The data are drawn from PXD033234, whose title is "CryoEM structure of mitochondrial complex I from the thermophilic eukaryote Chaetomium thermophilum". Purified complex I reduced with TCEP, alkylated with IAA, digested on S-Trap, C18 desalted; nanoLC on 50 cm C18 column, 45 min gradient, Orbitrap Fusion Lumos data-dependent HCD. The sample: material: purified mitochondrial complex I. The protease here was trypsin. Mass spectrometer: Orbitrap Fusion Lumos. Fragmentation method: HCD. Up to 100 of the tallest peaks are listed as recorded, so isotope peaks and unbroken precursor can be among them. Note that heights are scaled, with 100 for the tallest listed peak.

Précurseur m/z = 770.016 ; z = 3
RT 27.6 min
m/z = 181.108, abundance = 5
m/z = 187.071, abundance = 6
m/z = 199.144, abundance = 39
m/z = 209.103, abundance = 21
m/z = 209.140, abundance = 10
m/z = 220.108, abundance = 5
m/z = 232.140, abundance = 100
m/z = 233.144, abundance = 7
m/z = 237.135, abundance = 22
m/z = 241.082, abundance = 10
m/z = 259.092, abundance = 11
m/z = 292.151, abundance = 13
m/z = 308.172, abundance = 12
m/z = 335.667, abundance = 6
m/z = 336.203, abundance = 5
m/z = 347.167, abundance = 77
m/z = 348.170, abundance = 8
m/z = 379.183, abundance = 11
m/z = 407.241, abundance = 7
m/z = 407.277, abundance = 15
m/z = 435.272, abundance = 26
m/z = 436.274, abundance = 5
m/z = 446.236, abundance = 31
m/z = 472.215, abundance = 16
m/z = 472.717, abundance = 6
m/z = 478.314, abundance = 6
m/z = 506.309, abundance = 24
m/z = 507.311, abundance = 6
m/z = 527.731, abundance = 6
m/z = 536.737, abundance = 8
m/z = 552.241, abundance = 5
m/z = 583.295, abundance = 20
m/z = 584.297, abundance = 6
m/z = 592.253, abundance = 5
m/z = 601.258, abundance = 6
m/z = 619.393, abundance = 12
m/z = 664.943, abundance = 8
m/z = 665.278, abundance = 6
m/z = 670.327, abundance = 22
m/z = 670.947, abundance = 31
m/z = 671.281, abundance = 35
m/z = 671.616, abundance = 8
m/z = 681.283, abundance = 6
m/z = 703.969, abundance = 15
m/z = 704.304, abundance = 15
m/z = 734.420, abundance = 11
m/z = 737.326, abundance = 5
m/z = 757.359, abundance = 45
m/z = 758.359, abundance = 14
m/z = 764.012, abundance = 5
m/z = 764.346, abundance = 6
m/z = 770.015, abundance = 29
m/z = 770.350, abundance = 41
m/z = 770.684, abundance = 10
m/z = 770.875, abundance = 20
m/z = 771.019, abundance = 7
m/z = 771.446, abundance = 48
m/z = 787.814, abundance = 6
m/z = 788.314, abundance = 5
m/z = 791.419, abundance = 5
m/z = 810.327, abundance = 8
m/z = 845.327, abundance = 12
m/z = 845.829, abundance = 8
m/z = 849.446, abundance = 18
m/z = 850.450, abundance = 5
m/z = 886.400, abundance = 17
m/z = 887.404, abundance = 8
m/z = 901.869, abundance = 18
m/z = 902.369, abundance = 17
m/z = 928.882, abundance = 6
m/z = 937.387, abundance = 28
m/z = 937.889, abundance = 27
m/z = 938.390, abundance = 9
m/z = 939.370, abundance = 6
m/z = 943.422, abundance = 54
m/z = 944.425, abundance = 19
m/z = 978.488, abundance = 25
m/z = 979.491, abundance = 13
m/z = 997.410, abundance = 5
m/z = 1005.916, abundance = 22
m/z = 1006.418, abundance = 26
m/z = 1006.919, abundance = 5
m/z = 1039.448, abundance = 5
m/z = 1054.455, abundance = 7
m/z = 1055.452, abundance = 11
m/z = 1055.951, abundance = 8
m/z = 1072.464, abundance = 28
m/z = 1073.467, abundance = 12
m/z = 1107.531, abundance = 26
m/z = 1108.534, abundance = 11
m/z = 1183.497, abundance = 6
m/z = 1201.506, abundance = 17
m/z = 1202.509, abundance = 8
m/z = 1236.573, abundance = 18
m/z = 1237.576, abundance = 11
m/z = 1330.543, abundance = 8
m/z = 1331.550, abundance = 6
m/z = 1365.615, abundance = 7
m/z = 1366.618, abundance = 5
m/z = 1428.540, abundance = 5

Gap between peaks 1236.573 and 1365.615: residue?
The observed gap, 129.042, agrees with the residue mass of glutamate (E), 129.043.

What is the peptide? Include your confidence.
VVVHALDDEEEEGESSHVN[+0.9840]GR (confidence 99%)

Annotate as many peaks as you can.
232.140 -> y2; 347.167 -> y3; 943.422 -> y9; 757.359 -> y7; 770.350 -> precursor(3+) 13C; 199.144 -> b2; 671.281 -> y18(3+) 13C; 670.947 -> y18(3+); 446.236 -> y4; 770.015 -> precursor(3+); 937.387 -> y17(2+); 1072.464 -> y10; 937.889 -> y17(2+) 13C; 1107.531 -> b10; 435.272 -> b4; 1006.418 -> y18(2+) 13C; 978.488 -> b9; 506.309 -> b5; 670.327 -> y6; 237.135 -> int. VH; 1005.916 -> y18(2+); 209.103 -> int. HA; 583.295 -> y5; 944.425 -> y9 13C; 901.869 -> y16(2+); 1236.573 -> b11; 849.446 -> b8; 886.400 -> y8; 1201.506 -> y11; 902.369 -> y16(2+) 13C; 472.215 -> y9(2+); 703.969 -> y19(3+); 407.277 -> a4; 704.304 -> y19(3+) 13C; 758.359 -> y7 13C; 979.491 -> b9 13C; 292.151 -> y5(2+); 308.172 -> int. VHA; 845.327 -> y15(2+); 619.393 -> b6; 1073.467 -> y10 13C; 379.183 -> y7(2+); 734.420 -> b7; 259.092 -> int. EE; 1108.534 -> b10 13C; 1237.576 -> b11 13C; 1055.452 -> y19(2+); 770.684 -> precursor(3+) 13C2; 241.082 -> int. EE-H2O; 209.140 -> int. VH-CO; 938.390 -> y17(2+) 13C2; 1330.543 -> y12; 845.829 -> y15(2+) 13C; 1055.951 -> y19(2+) 13C; 1202.509 -> y11 13C; 671.616 -> y18(3+) 13C2; 348.170 -> y3 13C; 536.737 -> y10(2+); 887.404 -> y8 13C; 407.241 -> int. VVHA; 1365.615 -> b12; 1054.455 -> y10-H2O; 233.144 -> y2 13C; 771.019 -> precursor(3+) 13C3; 507.311 -> b5 13C; 1331.550 -> y12 13C; 928.882 -> y17-NH3(2+); 472.717 -> y9(2+) 13C; 478.314 -> a5; 187.071 -> int. EG; 601.258 -> y11(2+); 787.814 -> y14(2+); 584.297 -> y5 13C; 764.346 -> precursor-H2O(3+) 13C; 1183.497 -> y11-H2O; 335.667 -> y6(2+); 527.731 -> y10-H2O(2+); 1366.618 -> b12 13C; 1006.919 -> y18(2+) 13C2; 436.274 -> b4 13C; 850.450 -> b8 13C; 788.314 -> y14(2+) 13C; 336.203 -> int. VVH; 764.012 -> precursor-H2O(3+); 181.108 -> int. HA-CO; 592.253 -> y11-H2O(2+)